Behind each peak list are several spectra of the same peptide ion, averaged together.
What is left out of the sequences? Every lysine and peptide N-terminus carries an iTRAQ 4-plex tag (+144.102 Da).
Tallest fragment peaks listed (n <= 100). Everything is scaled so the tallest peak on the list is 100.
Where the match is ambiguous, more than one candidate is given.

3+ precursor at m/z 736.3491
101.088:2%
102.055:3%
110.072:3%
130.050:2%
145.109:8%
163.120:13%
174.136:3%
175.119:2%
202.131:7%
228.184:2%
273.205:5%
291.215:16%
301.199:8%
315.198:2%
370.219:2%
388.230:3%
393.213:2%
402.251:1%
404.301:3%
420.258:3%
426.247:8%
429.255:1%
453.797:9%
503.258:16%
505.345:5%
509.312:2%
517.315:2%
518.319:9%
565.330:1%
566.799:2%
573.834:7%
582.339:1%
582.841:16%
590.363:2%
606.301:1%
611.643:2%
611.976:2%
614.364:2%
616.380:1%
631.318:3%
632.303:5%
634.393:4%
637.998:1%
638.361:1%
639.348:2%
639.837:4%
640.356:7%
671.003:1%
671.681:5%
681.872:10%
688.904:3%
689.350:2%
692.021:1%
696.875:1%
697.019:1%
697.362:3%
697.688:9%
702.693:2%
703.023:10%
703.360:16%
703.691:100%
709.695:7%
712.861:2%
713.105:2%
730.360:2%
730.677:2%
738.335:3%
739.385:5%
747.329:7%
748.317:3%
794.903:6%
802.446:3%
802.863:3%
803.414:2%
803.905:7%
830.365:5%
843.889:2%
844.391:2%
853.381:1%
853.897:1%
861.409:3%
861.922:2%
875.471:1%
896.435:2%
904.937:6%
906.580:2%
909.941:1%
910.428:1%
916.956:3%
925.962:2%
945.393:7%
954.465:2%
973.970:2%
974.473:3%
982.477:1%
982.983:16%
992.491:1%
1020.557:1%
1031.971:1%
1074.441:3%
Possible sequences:
  GVSDEDT[Phospho]DEEKETLK	0.99
Modifications: phosphorylation on T7
Intensity explained: 62%
Bonds covered: 14 of 14
Protein: Rab GTPase-activating protein 1 (Rabgap1, A2AWA9)
Order not shown by the fragments: none
Assignments:
y1 +K	291.22
y2 +L	404.30
y3 +T	505.35
y4 +E	634.39
y5 +K	906.58
y5++	453.80
y6++ +E	518.32
y7++ +E	582.84
y8++ +D	640.36
b1 +G	202.13
b2 +V	301.20
b3 +S	388.23
b4 +D	503.26
b5 +E	632.30
b6 +D	747.33
y4-H2O	616.38
y6-H2O++	509.31
y7-H2O++	573.83
y9-H3PO4++	681.87
y10-H3PO4++	739.39
y11-H3PO4++	803.91
y11-H2O++	843.89
y11-NH3++	844.39
y13-H3PO4++	904.94
y14-H3PO4++	954.47
b3-H2O	370.22
b7-H3PO4	830.37
b8-H3PO4	945.39
b9-H3PO4	1074.44
b11-H3PO4++	738.34
b12-H3PO4++	802.86
b13-H3PO4++	853.38
a1	174.14
a2	273.21
precursor-H3PO4+++	703.69
precursor-NH3+++	730.68
int(EK)	402.25
Imm-E	102.06
whole tag	145.11
b13-H3PO4++ isotope	853.90

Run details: Organism(s): Mus musculus. Which fragmentation method? HCD.